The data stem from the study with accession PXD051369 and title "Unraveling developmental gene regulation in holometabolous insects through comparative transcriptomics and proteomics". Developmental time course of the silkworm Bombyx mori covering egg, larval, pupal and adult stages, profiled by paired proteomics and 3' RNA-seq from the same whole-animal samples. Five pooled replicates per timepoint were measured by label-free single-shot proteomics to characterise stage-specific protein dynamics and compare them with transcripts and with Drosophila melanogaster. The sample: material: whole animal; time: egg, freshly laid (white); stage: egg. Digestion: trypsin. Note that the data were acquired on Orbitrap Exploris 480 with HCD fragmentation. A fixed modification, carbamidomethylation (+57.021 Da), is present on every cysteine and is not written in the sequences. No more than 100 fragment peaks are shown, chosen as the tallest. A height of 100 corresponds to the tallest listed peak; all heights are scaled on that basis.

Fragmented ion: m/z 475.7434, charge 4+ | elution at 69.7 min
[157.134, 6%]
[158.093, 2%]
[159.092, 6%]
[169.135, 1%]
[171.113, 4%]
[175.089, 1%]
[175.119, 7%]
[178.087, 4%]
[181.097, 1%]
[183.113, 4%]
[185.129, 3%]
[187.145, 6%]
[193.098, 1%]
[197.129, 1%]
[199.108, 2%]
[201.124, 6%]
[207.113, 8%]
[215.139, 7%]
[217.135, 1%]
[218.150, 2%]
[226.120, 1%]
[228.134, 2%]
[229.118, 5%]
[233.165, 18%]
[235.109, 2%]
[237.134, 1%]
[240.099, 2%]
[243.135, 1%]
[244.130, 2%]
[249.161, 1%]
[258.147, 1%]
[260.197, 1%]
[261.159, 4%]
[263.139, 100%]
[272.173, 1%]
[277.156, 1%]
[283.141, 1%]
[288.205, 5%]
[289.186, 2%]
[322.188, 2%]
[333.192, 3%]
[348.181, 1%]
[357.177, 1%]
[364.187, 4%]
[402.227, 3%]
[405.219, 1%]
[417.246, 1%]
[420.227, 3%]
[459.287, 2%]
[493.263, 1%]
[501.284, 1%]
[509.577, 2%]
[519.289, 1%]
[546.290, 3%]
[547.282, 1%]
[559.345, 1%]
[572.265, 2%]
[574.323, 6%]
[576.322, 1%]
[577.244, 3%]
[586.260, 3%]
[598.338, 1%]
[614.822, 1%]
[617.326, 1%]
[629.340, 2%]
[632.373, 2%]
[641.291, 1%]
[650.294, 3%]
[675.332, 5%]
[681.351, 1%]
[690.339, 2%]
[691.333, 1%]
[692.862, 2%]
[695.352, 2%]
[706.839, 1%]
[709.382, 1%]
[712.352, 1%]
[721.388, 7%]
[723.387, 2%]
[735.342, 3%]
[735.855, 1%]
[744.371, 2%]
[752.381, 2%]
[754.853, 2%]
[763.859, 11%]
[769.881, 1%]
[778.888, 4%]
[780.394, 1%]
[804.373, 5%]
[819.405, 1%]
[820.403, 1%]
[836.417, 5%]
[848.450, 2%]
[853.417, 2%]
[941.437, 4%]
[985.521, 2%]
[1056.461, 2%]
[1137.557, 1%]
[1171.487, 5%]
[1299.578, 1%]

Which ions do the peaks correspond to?
175.119 is y1 +R | 288.205 is y2 +L | 417.246 is y3 +E | 546.290 is y4 +E | 675.332 is y5 +E | 804.373 is y6 +E | 941.437 is y7 +H | 1056.461 is y8 +D | 1171.487 is y9 +D | 1299.578 is y10 +K | 650.294 is y10²⁺ | 706.839 is y11²⁺ +I | 735.342 is y12²⁺ +G | 763.859 is y13²⁺ +G | 509.577 is y13³⁺ | 820.403 is y14²⁺ +I | 261.159 is b2 +LF | 158.093 is y1-NH3 | 577.244 is y9-H2O²⁺ | 641.291 is y10-H2O²⁺ | 754.853 is y13-H2O²⁺ | 233.165 is a2 | 228.134 is internal IGG

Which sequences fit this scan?
1) LFIGGIKDDHEEEELR	99%